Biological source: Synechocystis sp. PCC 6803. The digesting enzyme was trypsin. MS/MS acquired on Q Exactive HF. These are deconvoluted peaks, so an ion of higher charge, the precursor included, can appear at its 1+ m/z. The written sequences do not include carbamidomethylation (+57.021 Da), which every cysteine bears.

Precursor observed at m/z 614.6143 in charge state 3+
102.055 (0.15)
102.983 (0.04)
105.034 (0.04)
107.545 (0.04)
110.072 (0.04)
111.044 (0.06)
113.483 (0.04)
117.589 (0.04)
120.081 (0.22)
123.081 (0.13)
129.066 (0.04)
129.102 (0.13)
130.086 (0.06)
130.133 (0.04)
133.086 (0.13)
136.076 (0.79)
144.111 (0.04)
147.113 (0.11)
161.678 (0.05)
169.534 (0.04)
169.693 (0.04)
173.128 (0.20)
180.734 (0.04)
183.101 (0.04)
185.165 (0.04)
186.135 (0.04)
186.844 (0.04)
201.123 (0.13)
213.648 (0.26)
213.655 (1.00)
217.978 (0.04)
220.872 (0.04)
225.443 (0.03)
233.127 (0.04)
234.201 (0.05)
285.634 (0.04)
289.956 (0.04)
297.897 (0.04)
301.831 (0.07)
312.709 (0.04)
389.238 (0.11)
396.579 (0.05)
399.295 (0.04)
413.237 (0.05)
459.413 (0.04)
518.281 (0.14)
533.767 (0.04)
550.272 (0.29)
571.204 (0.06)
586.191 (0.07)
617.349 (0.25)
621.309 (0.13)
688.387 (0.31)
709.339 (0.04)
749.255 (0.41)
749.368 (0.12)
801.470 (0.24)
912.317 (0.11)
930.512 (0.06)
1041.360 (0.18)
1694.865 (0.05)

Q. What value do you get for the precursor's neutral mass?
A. 1840.821 Da, calculated as (m/z − 1.00728) × 3.

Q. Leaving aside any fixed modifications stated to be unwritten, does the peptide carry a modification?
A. Yes, the peptide carries oxidation on M1.

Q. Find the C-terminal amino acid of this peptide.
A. It is lysine (K).

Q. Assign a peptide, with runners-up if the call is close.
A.
1. M[Oxidation]GHDEYYEIAVELEK	almost certain

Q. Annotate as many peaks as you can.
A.
136.076 → Imm-Y
749.255 → b6
688.387 → y6
617.349 → y5
801.470 → y7
1041.360 → b8
102.055 → Imm-E
518.281 → y4
129.102 → y1-H2O
389.238 → y3
912.317 → b7
147.113 → y1
586.191 → b5
930.512 → y8
571.204 → internal DEYY
130.086 → y1-NH3
413.237 → internal EIAV
110.072 → Imm-H

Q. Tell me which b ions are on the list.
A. b5, b6, b7 and b8.

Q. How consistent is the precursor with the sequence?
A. Calc. m/z 614.6136, error +1.2 ppm.

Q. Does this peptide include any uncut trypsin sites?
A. No missed sites.

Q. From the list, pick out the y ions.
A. y1, y3, y4, y5, y6, y7 and y8.